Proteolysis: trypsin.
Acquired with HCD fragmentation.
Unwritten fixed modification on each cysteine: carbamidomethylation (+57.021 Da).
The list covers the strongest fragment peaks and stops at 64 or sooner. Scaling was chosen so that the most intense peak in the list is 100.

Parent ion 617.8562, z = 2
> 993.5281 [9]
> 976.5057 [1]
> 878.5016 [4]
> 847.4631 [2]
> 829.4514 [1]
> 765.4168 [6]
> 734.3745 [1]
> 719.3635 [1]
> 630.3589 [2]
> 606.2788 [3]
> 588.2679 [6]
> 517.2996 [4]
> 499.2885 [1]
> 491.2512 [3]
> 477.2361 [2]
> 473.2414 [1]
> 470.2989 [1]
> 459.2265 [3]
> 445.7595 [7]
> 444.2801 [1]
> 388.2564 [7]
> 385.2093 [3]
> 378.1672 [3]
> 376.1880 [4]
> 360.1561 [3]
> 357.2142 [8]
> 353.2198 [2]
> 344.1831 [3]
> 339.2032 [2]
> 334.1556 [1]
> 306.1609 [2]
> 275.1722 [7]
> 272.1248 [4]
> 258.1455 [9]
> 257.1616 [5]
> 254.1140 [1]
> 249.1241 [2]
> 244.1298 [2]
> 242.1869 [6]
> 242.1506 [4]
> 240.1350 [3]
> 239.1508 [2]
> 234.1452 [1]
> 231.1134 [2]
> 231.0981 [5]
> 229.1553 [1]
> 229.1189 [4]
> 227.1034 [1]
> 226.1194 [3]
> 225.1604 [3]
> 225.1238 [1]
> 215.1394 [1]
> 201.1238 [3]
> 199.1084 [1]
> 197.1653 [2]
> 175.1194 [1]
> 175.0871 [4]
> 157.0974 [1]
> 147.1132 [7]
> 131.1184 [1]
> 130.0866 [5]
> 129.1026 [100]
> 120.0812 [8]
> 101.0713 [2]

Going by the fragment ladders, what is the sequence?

Neutral mass 1233.698 Da (precursor m/z 617.8562, 2+).

The y-ion series, read from the C-terminus, with a start of 19.018 (water plus a proton):
y1 147.1132: +128.0954 = K
y2 275.1722: +128.0590 = Q
y3 388.2564: +113.0842 = L/I
y4 517.2996: +129.0432 = E
y6 765.4168: +248.1172 = a gap that could be F + T
y7 878.5016: +113.0848 = L/I
y8 993.5281: +115.0265 = D
End of the y ladder to MH+: 241.18 = a gap that could be K + L/I

b series, read from the N-terminus, beginning at a proton (1.007):
b2 242.1869: +241.1796 = a gap that could be K + L/I
b3 357.2142: +115.0273 = D
b4 470.2989: +113.0847 = L/I
b? 847.4631: +377.1642 = an open gap
How far from the last b ion to MH+ minus water? 369.23 = an open gap

Combined: (241.1796 Da)DL(248.1172 Da)ELQK. These steps give only the mass of each gap. Any L could be I.

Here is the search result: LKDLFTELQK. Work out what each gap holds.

LK accounts for the 241.1796 gap (calc. 241.179).
FT accounts for the 248.1172 gap (calc. 248.116).
Its calculated mass is 1233.697 Da, and the precursor gives 1233.698.

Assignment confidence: very strong
Labelled peaks: {"y1 +K": 147.1132, "y2 +Q": 275.1722, "y3 +L": 388.2564, "y4 +E": 517.2996, "y6 +FT": 765.4168, "y7 +L": 878.5016, "y8 +D": 993.5281, "b2 +LK": 242.1869, "b3 +D": 357.2142, "b4 +L": 470.2989, "b7 +FTE": 847.4631, "y1-H2O": 129.1026, "y1-NH3": 130.0866, "y2-H2O": 257.1616, "y2-NH3": 258.1455, "y4-H2O": 499.2885, "y8-NH3": 976.5057, "b2-NH3": 225.1604, "b3-H2O": 339.2032, "b7-H2O": 829.4514, "TEL internal": 344.1831, "FTE-H2O internal": 360.1561, "DLF internal": 376.1880, "FTE internal": 378.1672, "DLFT internal": 477.2361, "LFTE internal": 491.2512, "Imm-Q": 101.0713, "Imm-F": 120.0812}